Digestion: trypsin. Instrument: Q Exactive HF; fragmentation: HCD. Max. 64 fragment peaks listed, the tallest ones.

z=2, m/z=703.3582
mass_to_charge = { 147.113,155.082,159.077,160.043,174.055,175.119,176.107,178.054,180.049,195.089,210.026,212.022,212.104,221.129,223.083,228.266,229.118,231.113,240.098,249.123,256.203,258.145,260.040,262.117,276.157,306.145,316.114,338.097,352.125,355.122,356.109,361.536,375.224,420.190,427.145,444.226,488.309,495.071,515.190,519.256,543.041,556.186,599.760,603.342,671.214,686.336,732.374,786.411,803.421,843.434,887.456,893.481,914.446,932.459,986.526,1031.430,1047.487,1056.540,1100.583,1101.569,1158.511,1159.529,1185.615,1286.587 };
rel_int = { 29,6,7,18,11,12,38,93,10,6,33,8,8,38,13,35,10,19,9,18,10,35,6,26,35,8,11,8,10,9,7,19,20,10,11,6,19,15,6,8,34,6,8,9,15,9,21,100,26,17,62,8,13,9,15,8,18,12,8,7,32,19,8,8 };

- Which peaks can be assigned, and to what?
  b2 159.077
y1 175.119
b3 306.145
b4 420.190
y8 2+ 444.226
b5 519.256
y7 786.411
y8 887.456
y9 986.526
y10 1100.583

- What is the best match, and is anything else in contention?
  SAFNVTPGSEQIR 99%

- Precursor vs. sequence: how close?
  Calculated m/z 703.3571 implies an error of +1.5 ppm.

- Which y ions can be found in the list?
  y1, y7, y8, y9 and y10.